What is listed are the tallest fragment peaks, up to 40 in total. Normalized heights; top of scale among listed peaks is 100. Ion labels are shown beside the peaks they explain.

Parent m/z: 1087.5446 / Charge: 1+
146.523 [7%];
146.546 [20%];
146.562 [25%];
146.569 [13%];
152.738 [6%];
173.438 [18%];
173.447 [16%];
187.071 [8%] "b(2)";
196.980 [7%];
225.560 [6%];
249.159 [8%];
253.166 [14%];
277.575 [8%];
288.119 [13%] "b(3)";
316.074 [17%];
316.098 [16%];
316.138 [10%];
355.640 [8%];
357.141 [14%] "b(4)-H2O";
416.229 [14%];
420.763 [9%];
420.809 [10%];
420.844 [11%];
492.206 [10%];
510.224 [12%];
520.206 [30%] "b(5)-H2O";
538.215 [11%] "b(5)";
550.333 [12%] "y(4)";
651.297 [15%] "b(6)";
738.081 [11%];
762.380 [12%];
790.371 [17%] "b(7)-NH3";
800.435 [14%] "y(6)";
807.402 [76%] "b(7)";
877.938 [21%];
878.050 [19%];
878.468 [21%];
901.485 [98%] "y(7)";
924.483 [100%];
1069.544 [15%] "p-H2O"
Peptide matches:
  GETSYIRVY (almost certain)
Intensity explained: 42%
Protein: Serine/arginine-rich splicing factor 9 (SRSF9, Q13242)
Residues: 175-183
Organism: Homo sapiens
Precursor neutral mass: 1086.537 Da
Order taken from the database: G1-E2, S4-Y5, V8-Y9

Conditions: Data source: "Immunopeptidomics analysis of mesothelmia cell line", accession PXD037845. The sample material stems from Homo sapiens. Cryomilled cells lysed in IGEPAL buffer; HLA-I complexes captured with W6/32 antibody, eluted with 10% acetic acid, RP-HPLC fractionated into 48 fractions concatenated to 10; nanoLC C18 Orbitrap Fusion DDA, HCD, no enzyme. The samples were not digested with a protease. These spectra were measured on Orbitrap Fusion.